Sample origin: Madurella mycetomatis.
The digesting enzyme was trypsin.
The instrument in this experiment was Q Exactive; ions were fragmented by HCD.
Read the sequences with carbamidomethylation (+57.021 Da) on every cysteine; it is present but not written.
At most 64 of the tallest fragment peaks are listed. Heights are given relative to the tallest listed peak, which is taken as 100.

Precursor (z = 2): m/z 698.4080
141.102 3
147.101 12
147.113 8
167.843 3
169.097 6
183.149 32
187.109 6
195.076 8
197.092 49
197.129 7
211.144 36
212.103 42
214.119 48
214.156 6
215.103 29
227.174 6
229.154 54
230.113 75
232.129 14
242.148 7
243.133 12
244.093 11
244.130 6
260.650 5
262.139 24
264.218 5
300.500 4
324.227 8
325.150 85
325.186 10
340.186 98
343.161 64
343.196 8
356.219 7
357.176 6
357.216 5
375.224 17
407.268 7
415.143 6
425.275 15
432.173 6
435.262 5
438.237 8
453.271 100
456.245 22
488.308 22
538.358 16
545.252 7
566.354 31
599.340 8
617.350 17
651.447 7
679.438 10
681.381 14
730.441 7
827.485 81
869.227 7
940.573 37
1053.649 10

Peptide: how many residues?
The peptide has 12 residues.

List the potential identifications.
[Acetyl]-ATQLLPLELIDK
Probability correct: 99%

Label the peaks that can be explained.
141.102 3 unassigned
147.101 12 unassigned
147.113 8 y1
167.843 3 unassigned
169.097 6 unassigned
183.149 32 unassigned
187.109 6 a2
195.076 8 unassigned
197.092 49 b2-H2O
197.129 7 unassigned
211.144 36 unassigned
212.103 42 unassigned
214.119 48 unassigned
214.156 6 unassigned
215.103 29 b2
227.174 6 unassigned
229.154 54 unassigned
230.113 75 unassigned
232.129 14 unassigned
242.148 7 unassigned
243.133 12 unassigned
244.093 11 unassigned
244.130 6 y2-H2O
260.650 5 unassigned
262.139 24 y2
264.218 5 unassigned
300.500 4 unassigned
324.227 8 int LLP
325.150 85 b3-H2O
325.186 10 int TQL-H2O
340.186 98 int PLE
343.161 64 b3
343.196 8 int TQL
356.219 7 int LEL
357.176 6 unassigned
357.216 5 y3-H2O
375.224 17 y3
407.268 7 unassigned
415.143 6 unassigned
425.275 15 unassigned
432.173 6 unassigned
435.262 5 unassigned
438.237 8 b4-H2O
453.271 100 int LPLE
456.245 22 b4
488.308 22 y4
538.358 16 unassigned
545.252 7 unassigned
566.354 31 int PLELI
599.340 8 y5-H2O
617.350 17 y5
651.447 7 unassigned
679.438 10 unassigned
681.381 14 int PLELID
730.441 7 y6
827.485 81 y7
869.227 7 unassigned
940.573 37 y8
1053.649 10 y9

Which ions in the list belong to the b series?
b2, b3 and b4.

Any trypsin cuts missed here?
No missed cleavages.

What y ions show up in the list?
y1, y2, y3, y4, y5, y6, y7, y8 and y9.